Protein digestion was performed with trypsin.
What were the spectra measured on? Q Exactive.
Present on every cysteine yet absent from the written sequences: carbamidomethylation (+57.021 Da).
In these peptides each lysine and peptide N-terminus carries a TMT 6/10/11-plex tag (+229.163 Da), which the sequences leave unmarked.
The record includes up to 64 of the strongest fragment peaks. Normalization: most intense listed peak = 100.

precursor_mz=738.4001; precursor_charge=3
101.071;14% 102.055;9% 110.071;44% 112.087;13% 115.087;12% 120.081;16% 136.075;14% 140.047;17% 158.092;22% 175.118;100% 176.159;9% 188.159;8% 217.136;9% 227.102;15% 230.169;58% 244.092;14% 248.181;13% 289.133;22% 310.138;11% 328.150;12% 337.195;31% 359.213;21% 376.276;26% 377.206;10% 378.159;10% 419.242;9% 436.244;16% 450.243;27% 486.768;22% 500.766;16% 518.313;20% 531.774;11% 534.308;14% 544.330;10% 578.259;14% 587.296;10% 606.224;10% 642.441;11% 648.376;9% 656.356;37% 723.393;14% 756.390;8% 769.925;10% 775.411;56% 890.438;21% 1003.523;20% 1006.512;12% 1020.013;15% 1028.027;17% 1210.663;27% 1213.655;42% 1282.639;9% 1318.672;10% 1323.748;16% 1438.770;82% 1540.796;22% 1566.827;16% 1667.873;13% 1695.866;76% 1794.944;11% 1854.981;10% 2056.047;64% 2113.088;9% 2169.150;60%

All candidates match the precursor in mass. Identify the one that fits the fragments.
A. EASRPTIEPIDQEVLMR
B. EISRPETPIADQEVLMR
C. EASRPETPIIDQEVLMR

Option C: EASRPETPIIDQEVLMR. b and y ion matches: 17 for A, 12 for B and 19 for C.

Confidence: 0.99
Fragment assignments: 101.071 Imm-Q, 102.055 Imm-E, 112.087 Imm-R-NH3, 158.092 y1-NH3, 175.118 y1, 227.102 PE internal, 230.169 intact tag, 244.092 DQ internal, 289.133 y2-NH3, 310.138 PET-H2O internal, 328.150 PET internal, 337.195 b4++, 359.213 b1, 377.206 b5-NH3++, 419.242 y3, 450.243 b6++, 500.766 b7++, 518.313 y4, 656.356 b4-NH3, 775.411 y6, 890.438 y7, 1003.523 y8, 1210.663 b9, 1213.655 y10, 1323.748 b10, 1438.770 b11, 1540.796 y13, 1566.827 b12, 1667.873 a13, 1695.866 b13, 1794.944 b14, 1854.981 y16